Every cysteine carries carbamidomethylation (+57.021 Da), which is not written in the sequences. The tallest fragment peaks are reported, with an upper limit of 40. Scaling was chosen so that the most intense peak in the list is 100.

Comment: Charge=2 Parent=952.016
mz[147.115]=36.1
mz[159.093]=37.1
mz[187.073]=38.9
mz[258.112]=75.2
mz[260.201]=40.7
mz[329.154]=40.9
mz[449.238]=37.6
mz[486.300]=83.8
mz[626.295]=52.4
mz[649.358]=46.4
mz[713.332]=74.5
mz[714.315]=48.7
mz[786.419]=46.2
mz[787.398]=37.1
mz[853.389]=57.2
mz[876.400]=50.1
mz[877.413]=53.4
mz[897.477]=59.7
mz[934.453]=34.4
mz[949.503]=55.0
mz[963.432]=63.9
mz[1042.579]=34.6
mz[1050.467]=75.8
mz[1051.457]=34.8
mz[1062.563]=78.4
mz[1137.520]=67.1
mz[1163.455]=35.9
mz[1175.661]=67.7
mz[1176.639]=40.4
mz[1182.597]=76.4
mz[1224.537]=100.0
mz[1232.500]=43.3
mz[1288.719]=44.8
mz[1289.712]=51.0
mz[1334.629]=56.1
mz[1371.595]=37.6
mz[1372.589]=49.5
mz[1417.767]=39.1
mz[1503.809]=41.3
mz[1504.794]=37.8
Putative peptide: GEAAASQLILYHYPELK [confident, 99%]
Mods: none; Share of listed intensity explained: 36%; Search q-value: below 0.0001; Order not fixed by the main ion series: G1-E2, S6-Q7, P14-E15
Peak identities: y1+ (147.115); b2+ (187.073); b3+ (258.112); y2+ (260.201); b4+ (329.154); y4+ (486.300); y5+ (649.358); y6+ (786.419); y7+ (949.503); y8+ (1062.563); y9+ (1175.661); y10+ (1288.719); y10+ 13C (1289.712); y12+ (1503.809)

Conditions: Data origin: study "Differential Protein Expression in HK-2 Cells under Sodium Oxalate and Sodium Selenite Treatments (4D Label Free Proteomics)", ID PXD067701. This one is from Homo sapiens. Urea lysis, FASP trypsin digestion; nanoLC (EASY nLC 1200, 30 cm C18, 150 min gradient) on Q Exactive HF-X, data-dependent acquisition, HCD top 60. The proteins were cleaved with trypsin. Ion dissociation was performed by HCD.